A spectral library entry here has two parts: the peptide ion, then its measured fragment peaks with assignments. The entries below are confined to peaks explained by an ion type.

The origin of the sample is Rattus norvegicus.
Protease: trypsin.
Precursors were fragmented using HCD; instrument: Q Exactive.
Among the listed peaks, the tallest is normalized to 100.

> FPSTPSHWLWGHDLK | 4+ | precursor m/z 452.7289
[147.11 43] y1
[159.09 100] W immonium
[217.13 21] a2
[245.13 9] b2
[260.20 68] y2
[268.13 18] internal-PST-H2O
[286.14 10] internal-PST
[304.14 13] internal-PSH-H2O
[310.12 21] internal-GHD
[322.15 17] internal-PSH
[375.22 17] y3
[423.20 12] internal-TPSH
[496.19 16] internal-WGHD
[508.23 13] internal-PSHW
[569.30 40] y5
[621.31 12] internal-PSHWL
[688.35 16] y11++
[755.38 46] y6
[868.46 31] y7
[1054.53 25] y8
Confidence in the match: 0.99